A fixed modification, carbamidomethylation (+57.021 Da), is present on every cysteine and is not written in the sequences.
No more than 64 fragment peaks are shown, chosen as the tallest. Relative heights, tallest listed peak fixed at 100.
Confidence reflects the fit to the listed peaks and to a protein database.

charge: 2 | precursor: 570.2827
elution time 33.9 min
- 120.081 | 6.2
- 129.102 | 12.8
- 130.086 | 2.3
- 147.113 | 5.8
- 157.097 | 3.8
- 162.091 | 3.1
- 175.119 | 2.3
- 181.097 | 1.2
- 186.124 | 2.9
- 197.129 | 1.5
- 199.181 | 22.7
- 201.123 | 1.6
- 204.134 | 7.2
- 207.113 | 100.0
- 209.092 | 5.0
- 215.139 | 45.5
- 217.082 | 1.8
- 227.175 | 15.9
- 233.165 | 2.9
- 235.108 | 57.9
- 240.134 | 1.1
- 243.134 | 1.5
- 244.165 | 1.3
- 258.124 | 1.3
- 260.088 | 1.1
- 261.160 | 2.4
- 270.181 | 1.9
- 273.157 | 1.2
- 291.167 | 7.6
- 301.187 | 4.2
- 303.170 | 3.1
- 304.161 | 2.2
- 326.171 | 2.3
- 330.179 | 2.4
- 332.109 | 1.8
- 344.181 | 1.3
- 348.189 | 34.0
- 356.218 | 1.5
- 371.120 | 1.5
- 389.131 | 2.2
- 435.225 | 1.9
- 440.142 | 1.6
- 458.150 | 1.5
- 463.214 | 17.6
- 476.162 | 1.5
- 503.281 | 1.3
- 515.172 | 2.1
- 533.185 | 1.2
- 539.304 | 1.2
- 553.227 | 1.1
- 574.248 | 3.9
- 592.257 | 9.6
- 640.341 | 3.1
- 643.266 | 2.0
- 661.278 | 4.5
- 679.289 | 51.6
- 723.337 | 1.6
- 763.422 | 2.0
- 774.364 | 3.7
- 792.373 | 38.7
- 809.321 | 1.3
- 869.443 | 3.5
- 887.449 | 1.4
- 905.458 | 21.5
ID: SFLLSEDGSGK
Probability correct: 99%
Formula: C49H78N12O19
Mass error: +0.2 ppm
Matched intensity: 80%
Bond coverage: 9 of 10
Protein match: Hexokinase-1 (HK1, P19367)
Protein positions: 889-899
Residues whose order the peaks leave open: S1-F2
Peak identities: 207.113 = a2 | 235.108 = b2 | 679.289 = y7 | 792.373 = b7 | 348.189 = b3 | 199.181 = int LL-CO | 905.458 = y9 | 463.214 = y5 | 227.175 = int LL | 129.102 = y1-H2O | 592.257 = y6 | 291.167 = y3 | 204.134 = y2 | 120.081 = immonium F | 147.113 = y1 | 661.278 = y7-H2O | 574.248 = y6-H2O | 774.364 = b7-H2O | 233.165 = int FL-CO | 186.124 = y2-H2O | 261.160 = int FL | 330.179 = b3-H2O | 130.086 = y1-NH3 | 389.131 = int SEDG | 332.109 = int SED | 217.082 = int SE | 201.123 = int LS | 887.449 = y9-H2O | 273.157 = y3-H2O | 260.088 = int DGS

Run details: Source species: Homo sapiens. The experiment used HCD for fragmentation.